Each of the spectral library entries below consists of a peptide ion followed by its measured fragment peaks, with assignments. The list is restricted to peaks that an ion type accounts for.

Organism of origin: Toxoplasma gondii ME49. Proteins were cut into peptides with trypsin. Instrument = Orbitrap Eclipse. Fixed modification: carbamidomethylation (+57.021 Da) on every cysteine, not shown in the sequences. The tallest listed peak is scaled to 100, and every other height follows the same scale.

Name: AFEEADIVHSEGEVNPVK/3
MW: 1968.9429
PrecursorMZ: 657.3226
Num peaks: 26
110.071 17 imm. H
120.081 80 imm. F
129.101 20 y1-H2O
130.086 6 y1-NH3
147.112 12 y1
169.134 12 internal PV-CO
191.118 100 a2
197.128 7 internal PV
219.113 26 b2
343.235 20 y3
457.276 9 y4
539.269 9 y10-H2O^2+
548.278 36 y10^2+
597.810 13 y11^2+
654.354 15 y12^2+
711.865 16 y13^2+
742.409 16 y7
747.382 37 y14^2+
802.896 14 y15-H2O^2+
811.912 34 y15^2+
867.420 30 y16-H2O^2+
871.455 10 y8
876.426 67 y16^2+
958.488 39 y9
1095.543 47 y10
1194.613 26 y11
ID confidence: 99%

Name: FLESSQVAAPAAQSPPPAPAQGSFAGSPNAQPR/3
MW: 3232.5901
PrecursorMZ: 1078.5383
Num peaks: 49
120.081 6 imm. F
141.102 6 internal AP-CO
169.097 11 internal AP
195.113 8 internal PP
216.098 5 internal SQ
233.165 8 a2
240.134 9 internal AAP
255.145 5 y2-NH3
261.160 11 b2
266.150 12 internal PPA
272.172 15 y2
297.156 8 internal PAQ
303.129 4 internal SSQ
363.203 24 internal PPPA
368.194 12 internal PAAQ
390.204 6 b3
411.199 5 internal PNAQ
434.238 4 internal PPAPA
455.226 16 internal PAAQS
508.253 5 internal PNAQP
552.277 4 internal PAAQSP
682.366 31 y6
692.324 6 b6
734.355 4 y15-NH3^2+
742.869 17 y15^2+
769.397 11 y7
778.384 4 y16^2+
791.391 7 b7
826.419 35 y8
844.420 5 b8-H2O
862.431 7 b8
866.935 4 y18-NH3^2+
875.439 79 y18^2+
897.456 25 y9
915.457 11 b9-H2O
923.966 100 y19^2+
933.469 11 b9
1044.528 16 y10
1131.558 14 y11
1188.579 36 y12
1316.641 12 y13
1387.674 8 b14
1467.703 5 b15-NH3
1484.727 66 b15
1555.760 9 y16
1652.818 30 y17
1732.850 5 b18-NH3
1749.873 31 b18
1846.922 20 b19
ID confidence: 99%

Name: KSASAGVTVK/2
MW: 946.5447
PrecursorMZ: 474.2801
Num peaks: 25
84.080 96 imm. K-NH3
101.107 8 a1
129.102 87 y1-H2O
130.086 13 y1-NH3
147.113 26 y1
198.124 4 b2-H2O
199.108 4 b2-NH3
246.181 9 y2
258.145 3 internal GVT
270.145 2 b3-NH3
287.170 2 b3
342.686 5 b8-H2O^2+
347.230 14 y3
445.243 4 b5
465.764 14 precursor-NH3^2+
502.263 4 b6
503.319 8 y5
574.357 6 y6
601.332 10 b7
661.388 19 y7
684.362 24 b8-H2O
702.379 14 b8
732.423 35 y8
801.444 16 b9
819.456 100 y9
ID confidence: 99%